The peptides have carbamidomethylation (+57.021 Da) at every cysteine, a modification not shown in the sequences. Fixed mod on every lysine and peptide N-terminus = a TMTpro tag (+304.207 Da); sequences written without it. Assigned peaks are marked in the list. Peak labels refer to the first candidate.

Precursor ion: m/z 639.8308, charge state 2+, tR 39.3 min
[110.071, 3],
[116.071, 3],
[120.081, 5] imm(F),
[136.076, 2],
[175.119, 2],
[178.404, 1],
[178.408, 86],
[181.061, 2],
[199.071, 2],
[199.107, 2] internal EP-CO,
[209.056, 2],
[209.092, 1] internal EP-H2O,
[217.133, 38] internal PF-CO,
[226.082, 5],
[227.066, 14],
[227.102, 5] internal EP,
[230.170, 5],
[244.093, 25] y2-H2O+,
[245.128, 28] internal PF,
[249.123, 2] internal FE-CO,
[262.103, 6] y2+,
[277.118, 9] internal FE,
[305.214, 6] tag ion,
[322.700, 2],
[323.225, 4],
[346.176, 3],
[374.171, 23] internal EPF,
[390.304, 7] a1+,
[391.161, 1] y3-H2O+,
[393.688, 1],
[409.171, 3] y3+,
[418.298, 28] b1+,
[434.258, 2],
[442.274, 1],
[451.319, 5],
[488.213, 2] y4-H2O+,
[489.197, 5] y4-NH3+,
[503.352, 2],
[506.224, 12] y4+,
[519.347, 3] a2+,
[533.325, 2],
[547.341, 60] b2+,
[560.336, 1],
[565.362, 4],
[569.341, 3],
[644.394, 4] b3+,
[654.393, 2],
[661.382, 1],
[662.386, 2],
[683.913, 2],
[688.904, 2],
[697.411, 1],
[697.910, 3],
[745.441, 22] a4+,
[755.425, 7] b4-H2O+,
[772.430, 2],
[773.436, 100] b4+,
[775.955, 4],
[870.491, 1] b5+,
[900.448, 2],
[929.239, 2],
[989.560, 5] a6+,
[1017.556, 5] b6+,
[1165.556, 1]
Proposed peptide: IEPEPFEN - 0.99
Modified residues: only the fixed ones
Calculated monoisotopic mass: 1277.6464 Da
Intensity explained: 70%
Protein match: Glutathione synthetase (GSS, P48637)
Position in protein: 401-408
Protein's organism: Homo sapiens
Neutral mass: 1277.647 Da
Residues whose order the peaks leave open: E7-N8

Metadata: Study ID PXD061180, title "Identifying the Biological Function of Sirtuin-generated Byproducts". Sample from Homo sapiens. The sample: strain: HCT116; material: cell lysate; extract: soluble fraction after 48-58 °C heat gradient; multiplexed treatments: water control, O-acetyl-ADP-ribose, ADP-ribose, nicotinamide, NAD, AMP (1 mM each). Proteins were cut into peptides with trypsin. Peptides were fragmented with HCD and the spectra were recorded on Orbitrap Fusion Lumos.